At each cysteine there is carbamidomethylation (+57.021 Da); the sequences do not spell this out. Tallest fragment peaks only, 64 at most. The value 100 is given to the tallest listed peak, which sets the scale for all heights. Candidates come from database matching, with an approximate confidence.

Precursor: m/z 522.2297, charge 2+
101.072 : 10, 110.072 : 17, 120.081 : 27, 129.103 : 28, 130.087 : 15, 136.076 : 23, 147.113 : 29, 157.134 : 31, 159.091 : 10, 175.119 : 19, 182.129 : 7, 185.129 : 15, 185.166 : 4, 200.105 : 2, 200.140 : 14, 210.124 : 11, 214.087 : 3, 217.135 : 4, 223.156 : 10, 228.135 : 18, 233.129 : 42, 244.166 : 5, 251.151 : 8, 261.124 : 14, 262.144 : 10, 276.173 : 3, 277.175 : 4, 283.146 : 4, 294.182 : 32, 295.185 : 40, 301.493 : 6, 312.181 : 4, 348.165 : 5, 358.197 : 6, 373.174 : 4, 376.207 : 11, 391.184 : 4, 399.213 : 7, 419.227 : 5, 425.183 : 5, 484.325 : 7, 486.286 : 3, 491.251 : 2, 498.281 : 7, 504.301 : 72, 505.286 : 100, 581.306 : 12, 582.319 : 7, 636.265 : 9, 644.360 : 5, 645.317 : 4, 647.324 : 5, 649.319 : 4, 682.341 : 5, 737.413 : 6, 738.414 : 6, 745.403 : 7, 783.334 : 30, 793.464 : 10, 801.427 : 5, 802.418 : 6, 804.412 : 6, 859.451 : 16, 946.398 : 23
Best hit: PYFNMEDK, firm
Modifications: none; Molecular formula: C47H66N10O15S; Mass error: +1.8 ppm; Explained intensity: 29%; From protein: Bleomycin hydrolase (BLMH, P87362); Residues the ladder does not order: N4-M5, E6-D7
Fragment annotation:
imm. F	120.081
y1-H2O	129.103
y1-NH3	130.087
imm. Y	136.076
y1	147.113
a2	233.129
b2	261.124
y3-H2O	373.174
y3	391.184
internal-YFN	425.183
y5	636.265
y6	783.334
y7	946.398

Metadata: Sample details: organism: Gallus gallus; fraction: high-pH fraction 7. The peptides come from proteins digested with trypsin. Tandem mass spectra were obtained on Q Exactive by means of HCD fragmentation.